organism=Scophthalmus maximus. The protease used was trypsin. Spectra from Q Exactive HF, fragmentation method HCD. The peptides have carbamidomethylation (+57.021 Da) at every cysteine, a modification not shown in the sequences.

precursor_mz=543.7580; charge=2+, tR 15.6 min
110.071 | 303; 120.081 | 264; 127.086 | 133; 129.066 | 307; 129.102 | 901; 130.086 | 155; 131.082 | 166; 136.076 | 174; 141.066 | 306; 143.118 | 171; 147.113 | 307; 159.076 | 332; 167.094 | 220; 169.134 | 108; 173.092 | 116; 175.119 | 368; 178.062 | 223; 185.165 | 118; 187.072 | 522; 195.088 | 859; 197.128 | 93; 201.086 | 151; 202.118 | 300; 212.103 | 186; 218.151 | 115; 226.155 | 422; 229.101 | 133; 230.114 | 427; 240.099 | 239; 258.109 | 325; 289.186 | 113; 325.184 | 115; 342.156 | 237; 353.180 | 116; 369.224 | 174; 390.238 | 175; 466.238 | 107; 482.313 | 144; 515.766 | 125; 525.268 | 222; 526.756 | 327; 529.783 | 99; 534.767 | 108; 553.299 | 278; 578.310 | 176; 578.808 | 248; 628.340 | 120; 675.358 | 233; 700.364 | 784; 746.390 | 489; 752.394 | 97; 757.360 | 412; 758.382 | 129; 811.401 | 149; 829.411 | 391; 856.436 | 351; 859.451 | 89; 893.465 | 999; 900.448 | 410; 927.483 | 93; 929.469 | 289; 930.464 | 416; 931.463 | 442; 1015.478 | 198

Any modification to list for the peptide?
No, nothing to report.

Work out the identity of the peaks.
120.08  imm. F
129.10  y1-H2O
130.09  y1-NH3
136.08  imm. Y
147.11  y1
159.08  a2
187.07  b2
218.15  y2
230.11  a3
240.10  b3-H2O
258.11  b3
289.19  y3
390.24  y4
553.30  y5
700.36  y6
811.40  y7-H2O
829.41  y7
900.45  y8
1015.48  y9

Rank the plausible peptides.
ADAEFYTAAK (prob. 0.99)

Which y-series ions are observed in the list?
y1, y2, y3, y4, y5, y6, y7, y8 and y9.